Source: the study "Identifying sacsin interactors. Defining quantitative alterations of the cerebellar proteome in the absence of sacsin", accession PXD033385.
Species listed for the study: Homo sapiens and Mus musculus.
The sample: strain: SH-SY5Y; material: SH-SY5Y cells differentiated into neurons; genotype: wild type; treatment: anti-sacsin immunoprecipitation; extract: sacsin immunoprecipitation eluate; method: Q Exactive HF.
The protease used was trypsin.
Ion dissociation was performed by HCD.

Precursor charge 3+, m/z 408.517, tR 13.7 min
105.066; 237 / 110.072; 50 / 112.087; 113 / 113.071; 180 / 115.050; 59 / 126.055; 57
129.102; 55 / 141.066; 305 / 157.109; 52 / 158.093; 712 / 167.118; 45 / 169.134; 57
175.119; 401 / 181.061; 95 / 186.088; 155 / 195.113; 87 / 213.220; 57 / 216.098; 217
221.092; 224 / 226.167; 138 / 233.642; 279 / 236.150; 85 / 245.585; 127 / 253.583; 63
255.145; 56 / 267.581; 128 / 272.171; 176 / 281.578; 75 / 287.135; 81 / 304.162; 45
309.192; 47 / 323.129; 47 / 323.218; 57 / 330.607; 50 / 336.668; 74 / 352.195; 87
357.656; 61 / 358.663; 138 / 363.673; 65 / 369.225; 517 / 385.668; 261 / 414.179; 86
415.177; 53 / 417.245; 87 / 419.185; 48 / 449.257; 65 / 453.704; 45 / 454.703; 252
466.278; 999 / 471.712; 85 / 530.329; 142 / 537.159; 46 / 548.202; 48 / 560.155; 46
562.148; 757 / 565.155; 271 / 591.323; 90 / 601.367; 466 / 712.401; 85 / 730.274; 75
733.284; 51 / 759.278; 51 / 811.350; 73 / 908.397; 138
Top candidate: NAPPEPVPPPR with an iron(III) ion in place of three protons (+52.911 Da) (unlocalised)
Confidence in the match: 90%
Precursor neutral mass: 1222.529 Da
Matched peaks:
105.066; 237 (unknown) / 110.072; 50 (unknown) / 112.087; 113 (imm. R-NH3) / 113.071; 180 (unknown) / 115.050; 59 (unknown) / 126.055; 57 (unknown)
129.102; 55 (unknown) / 141.066; 305 (unknown) / 157.109; 52 (y1-H2O+) / 158.093; 712 (a2+) / 167.118; 45 (internal PP-CO) / 169.134; 57 (unknown)
175.119; 401 (y1+) / 181.061; 95 (unknown) / 186.088; 155 (b2+) / 195.113; 87 (internal PP) / 213.220; 57 (unknown) / 216.098; 217 (unknown)
221.092; 224 (unknown) / 226.167; 138 (unknown) / 233.642; 279 (y4++) / 236.150; 85 (unknown) / 245.585; 127 (unknown) / 253.583; 63 (unknown)
255.145; 56 (a3+) / 267.581; 128 (unknown) / 272.171; 176 (y2+) / 281.578; 75 (unknown) / 287.135; 81 (unknown) / 304.162; 45 (unknown)
309.192; 47 (unknown) / 323.129; 47 (unknown) / 323.218; 57 (unknown) / 330.607; 50 (unknown) / 336.668; 74 (unknown) / 352.195; 87 (y3-NH3+)
357.656; 61 (unknown) / 358.663; 138 (unknown) / 363.673; 65 (unknown) / 369.225; 517 (y3+) / 385.668; 261 (unknown) / 414.179; 86 (unknown)
415.177; 53 (unknown) / 417.245; 87 (unknown) / 419.185; 48 (unknown) / 449.257; 65 (unknown) / 453.704; 45 (unknown) / 454.703; 252 (unknown)
466.278; 999 (y4+) / 471.712; 85 (unknown) / 530.329; 142 (unknown) / 537.159; 46 (unknown) / 548.202; 48 (unknown) / 560.155; 46 (unknown)
562.148; 757 (b5+) / 565.155; 271 (unknown) / 591.323; 90 (unknown) / 601.367; 466 (unknown) / 712.401; 85 (unknown) / 730.274; 75 (unknown)
733.284; 51 (unknown) / 759.278; 51 (unknown) / 811.350; 73 (unknown) / 908.397; 138 (unknown)